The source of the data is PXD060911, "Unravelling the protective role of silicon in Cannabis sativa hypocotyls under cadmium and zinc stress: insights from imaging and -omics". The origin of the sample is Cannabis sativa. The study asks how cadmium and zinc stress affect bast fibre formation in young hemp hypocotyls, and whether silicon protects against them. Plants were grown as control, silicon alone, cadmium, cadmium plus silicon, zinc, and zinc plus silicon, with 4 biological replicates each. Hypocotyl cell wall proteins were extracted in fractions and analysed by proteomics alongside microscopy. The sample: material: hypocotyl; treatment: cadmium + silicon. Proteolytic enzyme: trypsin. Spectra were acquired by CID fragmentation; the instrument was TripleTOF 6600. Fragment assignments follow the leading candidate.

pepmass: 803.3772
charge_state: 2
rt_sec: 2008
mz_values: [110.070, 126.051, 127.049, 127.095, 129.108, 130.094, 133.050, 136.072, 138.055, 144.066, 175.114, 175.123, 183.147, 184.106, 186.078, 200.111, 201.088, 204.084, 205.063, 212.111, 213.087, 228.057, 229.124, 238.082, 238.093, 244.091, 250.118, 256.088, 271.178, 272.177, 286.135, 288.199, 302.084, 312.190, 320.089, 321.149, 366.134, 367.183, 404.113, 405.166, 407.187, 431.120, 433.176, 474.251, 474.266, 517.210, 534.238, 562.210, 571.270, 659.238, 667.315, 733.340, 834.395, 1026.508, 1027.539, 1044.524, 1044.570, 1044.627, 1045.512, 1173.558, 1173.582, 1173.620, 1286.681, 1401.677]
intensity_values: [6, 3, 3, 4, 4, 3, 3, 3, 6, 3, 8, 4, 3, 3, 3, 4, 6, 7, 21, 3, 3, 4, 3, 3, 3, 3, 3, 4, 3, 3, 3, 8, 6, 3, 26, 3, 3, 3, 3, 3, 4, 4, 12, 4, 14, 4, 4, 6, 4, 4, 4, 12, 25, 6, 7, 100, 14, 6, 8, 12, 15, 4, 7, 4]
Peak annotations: 288.199 (y2) | 474.266 (y4) | 733.340 (y7) | 367.183 (y7²⁺) | 834.395 (y8) | 474.251 (y9²⁺) | 1044.524 (y10) | 1173.582 (y11) | 1286.681 (y12) | 1401.677 (y13) | 205.063 (b2) | 320.089 (b3) | 433.176 (b4) | 562.210 (b5) | 271.178 (y2-NH3) | 1026.508 (y10-H2O) | 302.084 (b3-H2O) | 312.190 (internal PLT) | 571.270 (internal PLTGSD)
Possible sequences:
1) M(+15.99)GDIEPLTGSDGEIR [0.99]
Mods: oxidation on M1
Calculated monoisotopic mass: 1604.7352 Da
Error: +2.9 ppm
Matched intensity: 59%
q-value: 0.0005
Measured neutral mass: 1604.740 Da
Order not fixed by the main ion series: M1-G2, G9-D11, G12-E13, I14-R15